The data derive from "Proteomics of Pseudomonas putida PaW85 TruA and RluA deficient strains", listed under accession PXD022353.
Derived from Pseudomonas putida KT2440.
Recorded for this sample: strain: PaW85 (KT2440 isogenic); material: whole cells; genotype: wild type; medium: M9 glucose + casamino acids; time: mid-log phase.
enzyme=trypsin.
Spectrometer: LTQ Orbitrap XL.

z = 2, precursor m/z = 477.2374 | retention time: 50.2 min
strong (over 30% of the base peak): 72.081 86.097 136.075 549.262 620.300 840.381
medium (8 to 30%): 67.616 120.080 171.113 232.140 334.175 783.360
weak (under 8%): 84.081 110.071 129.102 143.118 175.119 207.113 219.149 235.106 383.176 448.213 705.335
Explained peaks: [(86.097, "imm(L/I)"), (136.075, "imm(Y)"), (143.118, "a2"), (171.113, "b2"), (175.119, "y1"), (207.113, "YA-CO internal"), (232.140, "y2"), (235.106, "YA internal"), (334.175, "b3"), (383.176, "y7-H2O++"), (448.213, "y4"), (549.262, "y5"), (620.300, "y6"), (783.360, "y7"), (840.381, "y8")]
First choice: LGYATTDGR
Match confidence: 99%
Modified residues: none; Calculated monoisotopic mass: 952.4614 Da; Precursor mass error: -1.2 ppm; Intensity explained: 81%; Cleavages seen: 7 of 8; Taxon: Pseudomonas putida; Order not fixed by the main ion series: T6-D7